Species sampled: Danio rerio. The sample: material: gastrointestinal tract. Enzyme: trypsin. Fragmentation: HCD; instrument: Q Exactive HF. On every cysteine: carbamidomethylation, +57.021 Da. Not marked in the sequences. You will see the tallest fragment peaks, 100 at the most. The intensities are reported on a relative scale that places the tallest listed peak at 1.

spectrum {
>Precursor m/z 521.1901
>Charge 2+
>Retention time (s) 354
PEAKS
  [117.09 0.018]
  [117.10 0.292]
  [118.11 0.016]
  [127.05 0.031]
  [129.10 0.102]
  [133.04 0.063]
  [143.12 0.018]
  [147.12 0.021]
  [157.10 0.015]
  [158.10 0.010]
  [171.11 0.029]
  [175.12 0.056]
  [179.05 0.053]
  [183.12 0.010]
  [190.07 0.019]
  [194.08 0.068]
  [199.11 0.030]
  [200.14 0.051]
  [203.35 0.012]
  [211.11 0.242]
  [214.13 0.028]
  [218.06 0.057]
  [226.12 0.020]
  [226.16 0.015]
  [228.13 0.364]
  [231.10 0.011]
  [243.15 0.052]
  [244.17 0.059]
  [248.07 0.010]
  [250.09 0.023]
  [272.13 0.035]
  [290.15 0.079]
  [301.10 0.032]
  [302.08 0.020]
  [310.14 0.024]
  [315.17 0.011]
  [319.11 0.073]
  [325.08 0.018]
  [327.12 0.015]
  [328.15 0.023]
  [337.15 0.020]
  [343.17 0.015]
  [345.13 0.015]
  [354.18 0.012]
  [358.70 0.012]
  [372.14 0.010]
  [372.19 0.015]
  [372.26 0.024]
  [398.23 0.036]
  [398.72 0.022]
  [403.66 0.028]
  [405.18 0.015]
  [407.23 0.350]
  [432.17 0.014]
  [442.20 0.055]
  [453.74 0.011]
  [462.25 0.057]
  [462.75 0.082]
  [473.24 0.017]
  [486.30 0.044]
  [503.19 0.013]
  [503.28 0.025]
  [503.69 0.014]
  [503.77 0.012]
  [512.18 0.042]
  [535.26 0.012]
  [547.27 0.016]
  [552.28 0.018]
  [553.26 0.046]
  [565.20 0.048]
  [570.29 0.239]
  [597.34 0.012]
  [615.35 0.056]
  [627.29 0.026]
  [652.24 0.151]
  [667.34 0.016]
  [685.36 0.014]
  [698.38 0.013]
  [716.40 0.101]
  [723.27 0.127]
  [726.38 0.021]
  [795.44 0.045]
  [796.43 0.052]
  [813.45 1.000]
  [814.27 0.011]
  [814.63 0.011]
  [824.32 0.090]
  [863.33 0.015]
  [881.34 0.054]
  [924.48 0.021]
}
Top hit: CGTASCDDR
Match probability: 0.99
Modifications: only the fixed ones; Elemental formula: C36H60N14O18S2; Precursor error: +0.5 ppm; Share of listed intensity explained: 18%; Backbone bonds with an ion: 8 of 8; From protein: Laminin alpha 4 (lama4, Q2TJF5); Order not fixed by the main ion series: none
Peak assignments: {"133.04": "a(1)", "158.10": "y(1)-NH3", "175.12": "y(1)", "190.07": "a(2)", "218.06": "b(2)", "290.15": "y(2)", "301.10": "b(3)-H2O", "319.11": "b(3)", "403.66": "y(7)-H2O²⁺", "405.18": "y(3)", "432.17": "y(8)-H2O²⁺", "512.18": "parent-H2O²⁺", "565.20": "y(4)", "652.24": "y(5)", "723.27": "y(6)", "824.32": "y(7)", "863.33": "y(8)-H2O", "881.34": "y(8)"}